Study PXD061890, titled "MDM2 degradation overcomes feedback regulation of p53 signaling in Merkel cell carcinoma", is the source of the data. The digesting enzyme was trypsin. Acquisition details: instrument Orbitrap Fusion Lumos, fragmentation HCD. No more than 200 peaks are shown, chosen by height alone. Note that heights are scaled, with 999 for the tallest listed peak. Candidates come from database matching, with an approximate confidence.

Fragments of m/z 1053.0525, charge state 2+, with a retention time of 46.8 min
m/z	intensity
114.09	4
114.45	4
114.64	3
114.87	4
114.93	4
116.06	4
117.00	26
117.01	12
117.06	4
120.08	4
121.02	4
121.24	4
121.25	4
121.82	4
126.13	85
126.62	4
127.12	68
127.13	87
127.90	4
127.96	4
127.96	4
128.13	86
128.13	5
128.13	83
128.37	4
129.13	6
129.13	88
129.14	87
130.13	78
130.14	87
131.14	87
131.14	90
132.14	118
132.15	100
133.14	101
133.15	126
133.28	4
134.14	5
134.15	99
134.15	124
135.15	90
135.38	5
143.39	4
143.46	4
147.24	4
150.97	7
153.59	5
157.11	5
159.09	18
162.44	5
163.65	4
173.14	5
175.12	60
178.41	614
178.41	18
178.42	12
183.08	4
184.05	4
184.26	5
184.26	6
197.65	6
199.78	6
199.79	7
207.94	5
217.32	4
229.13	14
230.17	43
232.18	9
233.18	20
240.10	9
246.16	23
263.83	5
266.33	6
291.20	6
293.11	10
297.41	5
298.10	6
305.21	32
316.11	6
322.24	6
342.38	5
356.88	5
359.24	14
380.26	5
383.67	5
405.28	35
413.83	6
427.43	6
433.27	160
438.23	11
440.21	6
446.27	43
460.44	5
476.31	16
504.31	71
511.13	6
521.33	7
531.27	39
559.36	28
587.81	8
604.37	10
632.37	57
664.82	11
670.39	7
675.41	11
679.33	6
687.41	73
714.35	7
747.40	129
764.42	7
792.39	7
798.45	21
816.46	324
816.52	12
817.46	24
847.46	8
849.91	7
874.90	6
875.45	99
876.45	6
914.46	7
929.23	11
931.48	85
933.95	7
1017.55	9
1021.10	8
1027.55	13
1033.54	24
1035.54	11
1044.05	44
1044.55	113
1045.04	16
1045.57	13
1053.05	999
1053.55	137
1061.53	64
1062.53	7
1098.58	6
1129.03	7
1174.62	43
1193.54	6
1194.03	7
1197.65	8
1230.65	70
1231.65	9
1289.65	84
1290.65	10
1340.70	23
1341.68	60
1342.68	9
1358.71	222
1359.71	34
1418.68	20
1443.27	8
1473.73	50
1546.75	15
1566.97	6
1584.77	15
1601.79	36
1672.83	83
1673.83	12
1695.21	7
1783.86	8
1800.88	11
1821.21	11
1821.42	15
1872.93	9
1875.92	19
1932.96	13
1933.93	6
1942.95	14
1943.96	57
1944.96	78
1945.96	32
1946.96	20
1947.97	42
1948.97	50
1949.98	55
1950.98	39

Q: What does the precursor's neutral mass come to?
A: 2104.090 Da, calculated as (m/z − 1.00728) × 2.

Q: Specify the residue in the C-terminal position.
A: It is arginine (R).

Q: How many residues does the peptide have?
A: 15 residues.

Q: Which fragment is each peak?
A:
tag reporter	126.13
tag reporter	127.12
tag reporter	127.13
tag reporter	128.13
tag reporter	128.13
tag reporter	128.13
tag reporter	129.13
tag reporter	129.13
tag reporter	129.14
tag reporter	130.13
tag reporter	130.14
tag reporter	131.14
tag reporter	131.14
tag reporter	132.14
tag reporter	132.15
tag reporter	133.14
tag reporter	133.15
tag reporter	134.14
tag reporter	134.15
tag reporter	134.15
tag reporter	135.15
y1-H2O	157.11
immonium W	159.09
y1	175.12
y2-NH3	229.13
y2	246.16
tag ion	305.21
y3	359.24
a1	405.28
b1	433.27
y4	446.27
a2	476.31
b2	504.31
y5	559.36
a3	604.37
b3	632.37
y6-NH3	670.39
y6	687.41
b4	747.40
y13-H2O^2+	792.39
y7-H2O	798.45
y7	816.46
y7 iso1	817.46
a5	847.46
b5	875.45
b5 iso1	876.45
y8-NH3	914.46
y8	931.48
y9-NH3	1027.55
a6	1033.54
p-H2O^2+	1044.05
p-NH3^2+	1044.55
p-NH3^2+ iso1	1045.04
p^2+	1053.05
p^2+ iso1	1053.55
b6	1061.53
b6 iso1	1062.53
b7	1174.62
y10	1230.65
y10 iso1	1231.65
b8	1289.65
b8 iso1	1290.65
y11-H2O	1340.70
y11-NH3	1341.68
y11-NH3 iso1	1342.68
y11	1358.71
y11 iso1	1359.71
b9	1418.68
y12	1473.73
b10	1546.75
y13-NH3	1584.77
y13	1601.79
y14	1672.83
y14 iso1	1673.83

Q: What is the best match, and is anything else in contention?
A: (+304.21)-QAQDQWLDEQLSIAR 99%

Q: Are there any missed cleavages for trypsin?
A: The peptide contains none.